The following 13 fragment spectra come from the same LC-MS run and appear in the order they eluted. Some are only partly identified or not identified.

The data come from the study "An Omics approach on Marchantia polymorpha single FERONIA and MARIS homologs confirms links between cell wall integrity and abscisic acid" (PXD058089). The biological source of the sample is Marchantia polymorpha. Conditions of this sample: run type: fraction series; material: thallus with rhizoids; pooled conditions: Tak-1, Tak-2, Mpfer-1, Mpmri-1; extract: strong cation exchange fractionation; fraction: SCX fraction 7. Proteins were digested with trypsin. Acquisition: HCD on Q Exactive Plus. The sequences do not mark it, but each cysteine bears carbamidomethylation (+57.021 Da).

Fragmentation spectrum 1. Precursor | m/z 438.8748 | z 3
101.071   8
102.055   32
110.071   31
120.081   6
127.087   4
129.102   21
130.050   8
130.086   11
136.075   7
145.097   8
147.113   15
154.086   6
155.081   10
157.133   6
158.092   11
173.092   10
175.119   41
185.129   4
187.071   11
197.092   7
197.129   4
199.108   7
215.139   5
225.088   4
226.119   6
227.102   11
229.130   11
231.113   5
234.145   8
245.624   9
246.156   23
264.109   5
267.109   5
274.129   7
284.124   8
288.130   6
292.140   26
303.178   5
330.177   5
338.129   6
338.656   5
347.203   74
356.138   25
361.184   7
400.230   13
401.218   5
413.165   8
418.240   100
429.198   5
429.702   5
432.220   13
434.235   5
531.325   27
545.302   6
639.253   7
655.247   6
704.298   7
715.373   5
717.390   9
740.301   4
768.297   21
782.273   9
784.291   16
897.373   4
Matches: unidentified

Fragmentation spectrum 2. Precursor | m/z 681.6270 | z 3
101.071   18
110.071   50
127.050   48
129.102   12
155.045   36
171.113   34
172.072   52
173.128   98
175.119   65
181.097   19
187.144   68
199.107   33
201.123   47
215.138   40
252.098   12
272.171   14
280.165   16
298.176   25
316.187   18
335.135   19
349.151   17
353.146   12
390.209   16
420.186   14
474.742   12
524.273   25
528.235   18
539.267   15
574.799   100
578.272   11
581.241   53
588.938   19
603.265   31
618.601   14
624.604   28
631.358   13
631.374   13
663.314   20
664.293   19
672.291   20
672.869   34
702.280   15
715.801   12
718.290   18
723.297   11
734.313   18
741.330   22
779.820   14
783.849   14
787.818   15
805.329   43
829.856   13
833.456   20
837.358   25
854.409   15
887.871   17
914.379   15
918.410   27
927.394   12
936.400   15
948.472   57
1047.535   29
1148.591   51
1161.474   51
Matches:
#1 GNPTVECDVH(ox)LSDGSM(ox)HR [0.45]
Marked peaks:
| m/z | ion |
|---|---|
| 110.071 | immonium H |
| 155.045 | b2-NH3 |
| 172.072 | b2 |
| 175.119 | y1 |
| 252.098 | b3-NH3 |
| 280.165 | internal PTV-H2O |
| 298.176 | internal PTV |
| 353.146 | b4-NH3 |
| 528.235 | y4-H2O |
| 539.267 | y5-CH4SO |
| 603.265 | y5 |
| 624.604 | y16+++ |
| 718.290 | y6 |
| 723.297 | y12++ |
| 741.330 | y7-CH4SO |
| 787.818 | y13++ |
| 805.329 | y7 |
| 837.358 | y14++ |
| 854.409 | y8-CH4SO |
| 887.871 | y15++ |
| 918.410 | y8 |
| 927.394 | y16-H2O++ |
| 936.400 | y16++ |

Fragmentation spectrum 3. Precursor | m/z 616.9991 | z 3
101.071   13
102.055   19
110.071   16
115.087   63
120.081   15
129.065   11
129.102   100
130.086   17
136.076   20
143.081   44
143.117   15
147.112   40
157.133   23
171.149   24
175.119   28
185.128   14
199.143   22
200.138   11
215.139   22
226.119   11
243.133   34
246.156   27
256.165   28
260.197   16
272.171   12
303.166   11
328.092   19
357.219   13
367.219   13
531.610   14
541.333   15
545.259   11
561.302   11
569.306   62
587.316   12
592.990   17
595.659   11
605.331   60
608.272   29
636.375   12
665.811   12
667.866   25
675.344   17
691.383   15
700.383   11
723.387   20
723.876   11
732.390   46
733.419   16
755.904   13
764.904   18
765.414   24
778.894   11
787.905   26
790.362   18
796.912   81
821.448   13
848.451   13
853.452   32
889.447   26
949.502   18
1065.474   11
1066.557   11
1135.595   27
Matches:
#1 AAIEEAKSVTDKPTM(ox)IK via the M+1 peak [0.95]
Species: Marchantia polymorpha
Marked peaks:
| m/z | ion |
|---|---|
| 102.055 | immonium E |
| 115.087 | a2 |
| 129.102 | y1-H2O |
| 130.086 | y1-NH3 |
| 143.081 | b2 |
| 147.112 | y1 |
| 157.133 | internal AI-CO |
| 185.128 | internal AI |
| 200.138 | internal AK |
| 215.139 | internal IE-CO |
| 243.133 | internal IE |
| 256.165 | b3 |
| 260.197 | y2 |
| 303.166 | y5++ |
| 367.219 | y6++ |
| 531.610 | y14+++ |
| 541.333 | y5-CH4SO |
| 569.306 | y15+++ |
| 587.316 | y5-H2O |
| 605.331 | y5 |
| 667.866 | y12++ |
| 723.387 | y13-H2O++ |
| 723.876 | y13-NH3++ |
| 732.390 | y13++ |
| 733.419 | y6 |
| 787.905 | y14-H2O++ |
| 796.912 | y14++ |
| 848.451 | y7 |
| 853.452 | y15++ |
| 949.502 | y8 |
| 1135.595 | y10 |

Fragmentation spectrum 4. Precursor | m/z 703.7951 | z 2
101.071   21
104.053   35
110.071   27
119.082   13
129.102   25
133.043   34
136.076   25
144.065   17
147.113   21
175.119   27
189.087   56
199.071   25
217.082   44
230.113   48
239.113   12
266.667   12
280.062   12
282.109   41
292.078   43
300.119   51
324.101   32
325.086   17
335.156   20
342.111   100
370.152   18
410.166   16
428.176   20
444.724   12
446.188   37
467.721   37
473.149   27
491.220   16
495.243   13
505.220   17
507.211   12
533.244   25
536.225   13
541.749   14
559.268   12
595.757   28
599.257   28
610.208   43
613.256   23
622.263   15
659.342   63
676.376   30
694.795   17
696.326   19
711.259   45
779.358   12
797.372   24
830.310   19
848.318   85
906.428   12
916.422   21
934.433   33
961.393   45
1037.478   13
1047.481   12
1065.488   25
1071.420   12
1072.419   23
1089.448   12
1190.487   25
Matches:
#1 DTTQIHTHMCY [0.99]
Precursor mass error: +0.1 ppm
Marked peaks:
| m/z | ion |
|---|---|
| 101.071 | immonium Q |
| 104.053 | immonium M |
| 110.071 | immonium H |
| 133.043 | immonium C(cam) |
| 136.076 | immonium Y |
| 189.087 | a2 |
| 199.071 | b2-H2O |
| 217.082 | b2 |
| 230.113 | internal TQ |
| 239.113 | internal HT |
| 292.078 | internal MC |
| 300.119 | b3-H2O |
| 324.101 | y2-H2O |
| 342.111 | y2 |
| 370.152 | internal THM |
| 428.176 | b4-H2O |
| 446.188 | b4 |
| 467.721 | b8++ |
| 473.149 | y3 |
| 507.211 | internal HTHM |
| 533.244 | b9++ |
| 536.225 | y8-H2O++ |
| 559.268 | b5 |
| 595.757 | y9++ |
| 610.208 | y4 |
| 613.256 | b10++ |
| 694.795 | parent-H2O++ |
| 696.326 | b6 |
| 711.259 | y5 |
| 779.358 | b7-H2O |
| 797.372 | b7 |
| 830.310 | y6-H2O |
| 848.318 | y6 |
| 916.422 | b8-H2O |
| 934.433 | b8 |
| 961.393 | y7 |
| 1037.478 | a9 |
| 1047.481 | b9-H2O |
| 1065.488 | b9 |
| 1072.419 | y8-NH3 |
| 1089.448 | y8 |
| 1190.487 | y9 |

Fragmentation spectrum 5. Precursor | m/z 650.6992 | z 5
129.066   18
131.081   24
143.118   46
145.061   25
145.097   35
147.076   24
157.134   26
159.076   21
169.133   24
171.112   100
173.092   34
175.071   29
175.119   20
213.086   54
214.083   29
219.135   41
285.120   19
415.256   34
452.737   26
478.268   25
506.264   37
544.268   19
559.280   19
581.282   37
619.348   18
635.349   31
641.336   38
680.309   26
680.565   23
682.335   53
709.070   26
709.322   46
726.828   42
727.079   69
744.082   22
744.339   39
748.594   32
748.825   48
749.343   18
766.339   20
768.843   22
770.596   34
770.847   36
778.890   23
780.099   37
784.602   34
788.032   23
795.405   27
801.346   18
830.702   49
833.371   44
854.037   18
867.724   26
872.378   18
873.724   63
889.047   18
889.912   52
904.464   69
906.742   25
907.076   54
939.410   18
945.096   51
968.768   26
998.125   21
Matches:
#1 LGSSADVEEEHQSEGHGDDGREQQKQPVSL via the M+1 peak [0.90]
Marked peaks:
| m/z | ion |
|---|---|
| 143.118 | a2 |
| 171.112 | b2 |
| 219.135 | y2 |
| 415.256 | y4 |
| 635.349 | y11++ |
| 778.890 | y14++ |
| 830.702 | y22+++ |
| 873.724 | y23+++ |
| 906.742 | y24+++ |
| 907.076 | y24+++ 13C |
| 945.096 | y25+++ |
| 968.768 | y26+++ |

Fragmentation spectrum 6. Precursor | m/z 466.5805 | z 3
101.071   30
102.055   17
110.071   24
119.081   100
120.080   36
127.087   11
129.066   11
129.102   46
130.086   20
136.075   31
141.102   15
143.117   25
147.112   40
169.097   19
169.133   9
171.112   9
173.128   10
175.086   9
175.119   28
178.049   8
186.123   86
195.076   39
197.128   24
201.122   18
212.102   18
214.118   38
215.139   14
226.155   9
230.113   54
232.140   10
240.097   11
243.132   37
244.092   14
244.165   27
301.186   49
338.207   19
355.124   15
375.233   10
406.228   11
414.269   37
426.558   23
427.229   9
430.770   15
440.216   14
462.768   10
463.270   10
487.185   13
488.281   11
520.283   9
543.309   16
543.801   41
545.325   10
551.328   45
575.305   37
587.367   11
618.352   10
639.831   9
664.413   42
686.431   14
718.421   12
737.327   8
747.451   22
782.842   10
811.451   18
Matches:
#1 TQQDLM(ox)IHLGPK via the M+1 peak [0.99]
Species: Marchantia polymorpha
Marked peaks:
| m/z | ion |
|---|---|
| 101.071 | immonium Q |
| 110.071 | immonium H |
| 129.102 | y1-H2O |
| 130.086 | y1-NH3 |
| 147.112 | y1 |
| 212.102 | b2-H2O |
| 226.155 | y2-H2O |
| 230.113 | b2 |
| 244.165 | y2 |
| 301.186 | y3 |
| 406.228 | y7++ |
| 414.269 | y4 |
| 430.770 | y8-CH4SO++ |
| 462.768 | y8++ |
| 463.270 | y8++ 13C |
| 488.281 | y9-CH4SO++ |
| 520.283 | y9++ |
| 551.328 | y5 |
| 575.305 | y10-H2O++ |
| 639.831 | y11-NH3++ |
| 664.413 | y6 |
| 747.451 | y7-CH4SO |
| 811.451 | y7 |

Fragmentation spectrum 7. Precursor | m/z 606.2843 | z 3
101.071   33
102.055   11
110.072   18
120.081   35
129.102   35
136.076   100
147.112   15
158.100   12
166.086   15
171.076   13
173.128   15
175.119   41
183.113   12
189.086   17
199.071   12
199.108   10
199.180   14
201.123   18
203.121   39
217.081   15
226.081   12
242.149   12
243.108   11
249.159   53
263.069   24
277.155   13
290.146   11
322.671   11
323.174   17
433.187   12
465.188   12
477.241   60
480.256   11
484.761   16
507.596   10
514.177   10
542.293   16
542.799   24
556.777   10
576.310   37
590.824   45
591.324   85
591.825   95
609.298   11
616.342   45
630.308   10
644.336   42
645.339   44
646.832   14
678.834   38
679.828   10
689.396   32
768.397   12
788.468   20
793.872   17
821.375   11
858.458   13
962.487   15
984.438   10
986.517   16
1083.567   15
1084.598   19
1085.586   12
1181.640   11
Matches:
#1 TDNEPFKVEM(ox)EGFTR via the M+1 peak [0.90]
Marked peaks:
| m/z | ion |
|---|---|
| 102.055 | immonium E |
| 120.081 | immonium F |
| 175.119 | y1 |
| 189.086 | a2 |
| 199.071 | b2-H2O |
| 217.081 | b2 |
| 480.256 | y4 |
| 556.777 | y9++ |
| 609.298 | y5 |
| 630.308 | y10++ |
| 646.832 | y11-CH4SO++ |
| 678.834 | y11++ |
| 821.375 | y7-CH4SO |
| 984.438 | y8 |

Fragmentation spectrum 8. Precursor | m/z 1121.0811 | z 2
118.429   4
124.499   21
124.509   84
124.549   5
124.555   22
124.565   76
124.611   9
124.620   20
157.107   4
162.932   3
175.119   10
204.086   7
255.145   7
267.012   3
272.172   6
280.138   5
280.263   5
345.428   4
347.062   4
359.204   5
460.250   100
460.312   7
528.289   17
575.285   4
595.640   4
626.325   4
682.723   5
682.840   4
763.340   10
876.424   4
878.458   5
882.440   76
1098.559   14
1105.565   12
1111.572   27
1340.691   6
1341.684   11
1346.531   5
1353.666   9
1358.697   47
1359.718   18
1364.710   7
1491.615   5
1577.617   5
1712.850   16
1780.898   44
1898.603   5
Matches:
#1 SGVQRPAADQGIAIIGMDTSPR via the M+1 peak [0.90]
Species: Marchantia polymorpha
Marked peaks:
| m/z | ion |
|---|---|
| 157.107 | y1-H2O |
| 175.119 | y1 |
| 255.145 | y2-NH3 |
| 272.172 | y2 |
| 359.204 | y3 |
| 460.250 | y4 |
| 528.289 | b5 |
| 575.285 | y5 |
| 626.325 | b13++ |
| 763.340 | y7 |
| 876.424 | y8 |
| 882.440 | b9 |
| 1111.572 | parent-H2O++ |
| 1340.691 | y13-H2O |
| 1341.684 | y13-NH3 |
| 1358.697 | y13 |
| 1364.710 | b14 |
| 1712.850 | y17 |
| 1780.898 | b18 |

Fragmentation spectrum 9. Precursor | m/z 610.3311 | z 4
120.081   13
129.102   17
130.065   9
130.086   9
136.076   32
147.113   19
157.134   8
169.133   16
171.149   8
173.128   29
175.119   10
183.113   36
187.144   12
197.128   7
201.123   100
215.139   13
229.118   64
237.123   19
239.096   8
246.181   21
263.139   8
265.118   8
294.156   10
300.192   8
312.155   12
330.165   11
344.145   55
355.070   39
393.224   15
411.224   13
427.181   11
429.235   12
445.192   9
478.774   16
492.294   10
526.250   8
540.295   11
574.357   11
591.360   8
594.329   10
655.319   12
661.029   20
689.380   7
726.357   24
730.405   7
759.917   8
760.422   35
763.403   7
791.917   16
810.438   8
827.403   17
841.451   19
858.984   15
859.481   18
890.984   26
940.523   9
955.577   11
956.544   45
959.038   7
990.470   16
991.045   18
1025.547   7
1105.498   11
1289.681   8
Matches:
#1 LDDITVVVGHVVSM(ox)PVADKAEVK via the M+1 peak [0.98]
Marked peaks:
| m/z | ion |
|---|---|
| 129.102 | y1-H2O |
| 130.086 | y1-NH3 |
| 147.113 | y1 |
| 169.133 | internal PV-CO |
| 187.144 | internal IT-CO |
| 197.128 | internal PV |
| 201.123 | a2 |
| 215.139 | internal IT |
| 229.118 | b2 |
| 246.181 | y2 |
| 294.156 | internal VGH |
| 300.192 | internal TVV |
| 312.155 | internal DIT-H2O |
| 330.165 | internal DIT |
| 344.145 | b3 |
| 393.224 | internal VVGH |
| 429.235 | y4-NH3 |
| 445.192 | internal DDIT |
| 478.774 | y9++ |
| 574.357 | y5 |
| 594.329 | y17+++ |
| 661.029 | y19+++ |
| 689.380 | y6 |
| 759.917 | y15-CH4SO++ |
| 760.422 | y7 |
| 763.403 | y14++ |
| 791.917 | y15++ |
| 841.451 | y16++ |
| 858.984 | y17-CH4SO++ |
| 859.481 | y8 |
| 890.984 | y17++ |
| 940.523 | y18++ |
| 956.544 | y9 |
| 959.038 | y19-CH4SO++ |
| 991.045 | y19++ |
| 1289.681 | y12 |

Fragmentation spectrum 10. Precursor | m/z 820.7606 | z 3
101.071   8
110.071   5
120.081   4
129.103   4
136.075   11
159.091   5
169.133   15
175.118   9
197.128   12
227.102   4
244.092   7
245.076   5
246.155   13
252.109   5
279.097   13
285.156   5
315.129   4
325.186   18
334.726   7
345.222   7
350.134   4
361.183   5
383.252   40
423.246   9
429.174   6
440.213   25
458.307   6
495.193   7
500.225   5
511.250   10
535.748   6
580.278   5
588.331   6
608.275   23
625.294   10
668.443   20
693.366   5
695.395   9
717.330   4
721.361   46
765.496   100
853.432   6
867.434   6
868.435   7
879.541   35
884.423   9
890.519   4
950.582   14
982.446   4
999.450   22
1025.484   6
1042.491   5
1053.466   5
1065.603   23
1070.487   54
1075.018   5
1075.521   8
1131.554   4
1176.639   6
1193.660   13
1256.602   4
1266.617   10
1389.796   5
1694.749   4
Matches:
#1 HNQDLIYDAPVQDANPPLLVAR via the M+1 peak [0.99]
Marked peaks:
| m/z | ion |
|---|---|
| 101.071 | immonium Q |
| 110.071 | immonium H |
| 136.075 | immonium Y |
| 169.133 | internal PV-CO |
| 175.118 | y1 |
| 197.128 | internal PV |
| 244.092 | internal QD |
| 246.155 | y2 |
| 252.109 | b2 |
| 279.097 | internal YD |
| 315.129 | internal QDA |
| 325.186 | internal PVQ |
| 334.726 | y6++ |
| 345.222 | y3 |
| 350.134 | internal YDA |
| 361.183 | b6++ |
| 383.252 | y7++ |
| 429.174 | internal QDAN |
| 440.213 | internal PVQD |
| 458.307 | y4 |
| 495.193 | b4 |
| 500.225 | b8++ |
| 511.250 | internal PVQDA |
| 535.748 | b9++ |
| 588.331 | y11-H2O++ |
| 608.275 | b5 |
| 625.294 | b11-NH3++ |
| 668.443 | y6 |
| 693.366 | a6 |
| 695.395 | y13++ |
| 721.361 | b6 |
| 765.496 | y7 |
| 879.541 | y8 |
| 884.423 | b7 |
| 950.582 | y9 |
| 999.450 | b8 |
| 1042.491 | a9 |
| 1053.466 | b9-NH3 |
| 1065.603 | y10 |
| 1070.487 | b9 |
| 1176.639 | y11-NH3 |
| 1193.660 | y11 |
| 1266.617 | b11 |

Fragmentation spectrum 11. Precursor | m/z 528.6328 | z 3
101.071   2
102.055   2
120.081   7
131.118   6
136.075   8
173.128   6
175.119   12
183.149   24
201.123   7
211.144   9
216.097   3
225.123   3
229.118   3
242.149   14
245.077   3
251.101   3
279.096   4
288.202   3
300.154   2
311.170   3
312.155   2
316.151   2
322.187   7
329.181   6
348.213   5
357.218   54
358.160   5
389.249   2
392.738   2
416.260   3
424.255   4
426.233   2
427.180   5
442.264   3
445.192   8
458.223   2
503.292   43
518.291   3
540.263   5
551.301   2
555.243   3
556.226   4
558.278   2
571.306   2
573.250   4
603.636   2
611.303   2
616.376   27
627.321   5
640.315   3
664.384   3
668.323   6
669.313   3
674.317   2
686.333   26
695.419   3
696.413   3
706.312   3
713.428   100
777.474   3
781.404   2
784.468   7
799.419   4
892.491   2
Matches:
#1 IQSLEDLAPLSQLR via the M+1 peak [0.99]
Species: Marchantia polymorpha
Marked peaks:
| m/z | ion |
|---|---|
| 101.071 | immonium Q |
| 102.055 | immonium E |
| 173.128 | internal SL-CO |
| 175.119 | y1 |
| 183.149 | internal PL-CO |
| 201.123 | internal SL |
| 211.144 | internal PL |
| 216.097 | internal QS |
| 225.123 | b2-NH3 |
| 229.118 | internal DL |
| 242.149 | b2 |
| 245.077 | internal ED |
| 288.202 | y2 |
| 300.154 | internal DLA |
| 311.170 | b3-H2O |
| 312.155 | b3-NH3 |
| 329.181 | b3 |
| 348.213 | y6-H2O++ |
| 357.218 | y6++ |
| 358.160 | internal LED |
| 392.738 | y7++ |
| 416.260 | y3 |
| 424.255 | b4-H2O |
| 426.233 | internal PLSQ |
| 442.264 | b4 |
| 445.192 | internal SLED |
| 458.223 | internal QSLE |
| 503.292 | y4 |
| 571.306 | b5 |
| 616.376 | y5 |
| 668.323 | b6-H2O |
| 669.313 | b6-NH3 |
| 686.333 | b6 |
| 695.419 | y6-H2O |
| 713.428 | y6 |
| 781.404 | b7-H2O |
| 784.468 | y7 |
| 799.419 | b7 |

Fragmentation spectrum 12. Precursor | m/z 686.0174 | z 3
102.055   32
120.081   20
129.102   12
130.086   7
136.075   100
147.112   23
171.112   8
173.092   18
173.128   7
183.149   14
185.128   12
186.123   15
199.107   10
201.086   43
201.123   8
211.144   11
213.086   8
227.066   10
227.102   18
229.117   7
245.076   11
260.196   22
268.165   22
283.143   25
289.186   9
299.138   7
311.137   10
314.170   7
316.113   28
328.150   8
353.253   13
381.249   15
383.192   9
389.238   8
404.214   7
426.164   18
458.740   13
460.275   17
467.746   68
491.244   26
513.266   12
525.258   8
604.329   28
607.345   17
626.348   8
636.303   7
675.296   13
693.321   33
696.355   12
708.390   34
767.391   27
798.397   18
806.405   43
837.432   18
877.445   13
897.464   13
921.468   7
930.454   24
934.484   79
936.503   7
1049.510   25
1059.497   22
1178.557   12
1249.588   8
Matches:
#1 IAEAQLGDVVEYYLSDAAK via the M+1 peak [0.99]
Marked peaks:
| m/z | ion |
|---|---|
| 102.055 | immonium E |
| 129.102 | y1-H2O |
| 130.086 | y1-NH3 |
| 136.075 | immonium Y |
| 147.112 | y1 |
| 185.128 | b2 |
| 201.123 | y2-NH3 |
| 289.186 | y3 |
| 314.170 | b3 |
| 404.214 | y4 |
| 491.244 | y5 |
| 513.266 | b5 |
| 604.329 | y6 |
| 626.348 | b6 |
| 767.391 | y7 |
| 798.397 | b8 |
| 897.464 | b9 |
| 930.454 | y8 |
| 1059.497 | y9 |

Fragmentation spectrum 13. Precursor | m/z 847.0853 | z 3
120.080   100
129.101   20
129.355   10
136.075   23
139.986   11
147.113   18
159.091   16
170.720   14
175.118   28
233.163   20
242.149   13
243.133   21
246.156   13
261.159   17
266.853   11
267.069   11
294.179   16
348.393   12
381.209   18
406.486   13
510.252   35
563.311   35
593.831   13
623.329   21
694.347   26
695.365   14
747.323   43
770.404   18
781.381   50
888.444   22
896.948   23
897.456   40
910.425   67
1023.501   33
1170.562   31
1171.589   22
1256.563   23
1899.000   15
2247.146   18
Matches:
#1 AFN(deam)GDLQPPVSEIFLESMTSSLR [0.80]
#2 AFNGDLQ(deam)PPVSEIFLESMTSSLR [0.05]
Species: Marchantia polymorpha
Marked peaks, taking the likeliest candidate:
| m/z | ion |
|---|---|
| 120.080 | immonium F |
| 175.118 | y1 |
| 233.163 | internal IF-CO |
| 242.149 | internal LQ |
| 243.133 | internal EI |
| 261.159 | internal IF |
| 294.179 | internal PPV |
| 381.209 | internal PPVS |
| 510.252 | internal PPVSE |
| 563.311 | y5 |
| 623.329 | internal PPVSEI |
| 694.347 | y6 |
| 747.323 | b7 |
| 781.381 | y7 |
| 888.444 | y16-NH3++ |
| 896.948 | y16++ |
| 897.456 | y16++ 13C |
| 910.425 | y8 |
| 1023.501 | y9 |
| 1170.562 | y10 |
| 1256.563 | b12 |